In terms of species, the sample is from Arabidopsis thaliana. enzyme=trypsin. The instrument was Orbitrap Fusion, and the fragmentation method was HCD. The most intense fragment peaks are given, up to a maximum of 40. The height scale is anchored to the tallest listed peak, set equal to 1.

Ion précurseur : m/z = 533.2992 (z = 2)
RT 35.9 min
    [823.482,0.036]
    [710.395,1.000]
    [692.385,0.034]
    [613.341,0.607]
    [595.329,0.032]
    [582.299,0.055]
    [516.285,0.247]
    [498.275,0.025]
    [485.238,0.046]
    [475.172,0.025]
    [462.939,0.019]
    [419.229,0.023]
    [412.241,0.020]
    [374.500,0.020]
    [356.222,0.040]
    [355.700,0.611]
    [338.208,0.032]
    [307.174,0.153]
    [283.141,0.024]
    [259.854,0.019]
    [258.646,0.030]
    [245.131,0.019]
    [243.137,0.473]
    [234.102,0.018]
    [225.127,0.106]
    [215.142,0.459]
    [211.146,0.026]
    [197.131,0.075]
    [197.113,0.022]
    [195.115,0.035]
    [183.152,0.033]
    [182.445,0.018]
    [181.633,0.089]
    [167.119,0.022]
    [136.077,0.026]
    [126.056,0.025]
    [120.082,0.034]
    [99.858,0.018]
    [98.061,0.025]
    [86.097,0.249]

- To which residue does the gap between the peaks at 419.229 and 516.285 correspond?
  Observed difference: 97.056. Matching residue: proline (P). Residue mass: 97.053.

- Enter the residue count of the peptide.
  Its length is 10 residues.

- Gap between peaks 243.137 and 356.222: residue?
  Between the peaks lies a gap of 113.085, matching leucine or isoleucine (L/I), for which the residue mass is 113.084.

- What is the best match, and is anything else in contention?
  ELLPPPGQSK
Confidence: 0.99

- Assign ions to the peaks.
  86.097 imm L/I, 167.119 int(PP-CO), 183.152 int(LP-CO), 195.115 int(PP), 211.146 int(LP), 215.142 a2, 225.127 b2-H2O, 243.137 b2, 258.646 y5 2+, 307.174 y6 2+, 338.208 b3-H2O, 355.700 y7 2+, 356.222 b3, 412.241 y8 2+, 419.229 y4, 498.275 y5-H2O, 516.285 y5, 595.329 y6-H2O, 613.341 y6, 692.385 y7-H2O, 710.395 y7, 823.482 y8

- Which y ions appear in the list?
  y4, y5, y6, y7 and y8.

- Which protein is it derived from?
  Trans-cinnamate 4-monooxygenase (CYP73A5, P92994), residues 469 to 478; the same sequence is also encoded elsewhere (other genes: 3).

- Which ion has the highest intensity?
  The signal at m/z 710.395 corresponds to y7, namely the last 7 residues (PPPGQSK), charge 1+.